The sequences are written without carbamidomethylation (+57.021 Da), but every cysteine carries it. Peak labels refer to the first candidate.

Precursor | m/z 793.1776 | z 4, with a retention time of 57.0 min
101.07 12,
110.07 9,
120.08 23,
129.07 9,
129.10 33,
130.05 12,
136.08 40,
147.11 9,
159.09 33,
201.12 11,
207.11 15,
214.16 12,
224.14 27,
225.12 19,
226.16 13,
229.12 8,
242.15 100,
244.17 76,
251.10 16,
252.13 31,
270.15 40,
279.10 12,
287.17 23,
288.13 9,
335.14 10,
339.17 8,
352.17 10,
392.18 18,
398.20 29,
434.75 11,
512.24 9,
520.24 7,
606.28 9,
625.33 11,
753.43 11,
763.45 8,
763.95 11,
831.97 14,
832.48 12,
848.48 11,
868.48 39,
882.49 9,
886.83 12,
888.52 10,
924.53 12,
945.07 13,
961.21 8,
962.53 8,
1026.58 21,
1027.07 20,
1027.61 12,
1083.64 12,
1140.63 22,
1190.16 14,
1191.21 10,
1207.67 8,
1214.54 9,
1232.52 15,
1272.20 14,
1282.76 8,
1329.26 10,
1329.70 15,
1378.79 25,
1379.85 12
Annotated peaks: [(147.11, "y1 +K"), (244.17, "y2 +P"), (868.48, "y8"), (434.75, "y8++"), (1378.79, "y13"), (763.45, "y14++ +F"), (831.97, "y15++ +H"), (888.52, "y16++ +I"), (945.07, "y17++ +L"), (1026.58, "y18++ +Y"), (1140.63, "y20++ +DL"), (1190.16, "y21++ +V"), (129.10, "y1-H2O"), (226.16, "y2-H2O"), (392.18, "internal-LDY"), (512.24, "internal-PGEEV"), (520.24, "internal-QLDY"), (101.07, "imm(Q)"), (110.07, "imm(H)"), (120.08, "imm(F)"), (136.08, "imm(Y)"), (763.95, "y14++ isotope")]
Candidate peptides:
#1 [+43.0058]-NLQLDYVDLYLIHFPVSVKPGEEVIPK isolated at M+1: 80%
#2 [+43.0058]-NLQ[+0.9840]LDYVDLYLIHFPVSVKPGEEVIPK: 5%
#3 other: 15%

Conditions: The sample was sourced from Homo sapiens. The digest was prepared with trypsin. Fragmentation technique: HCD.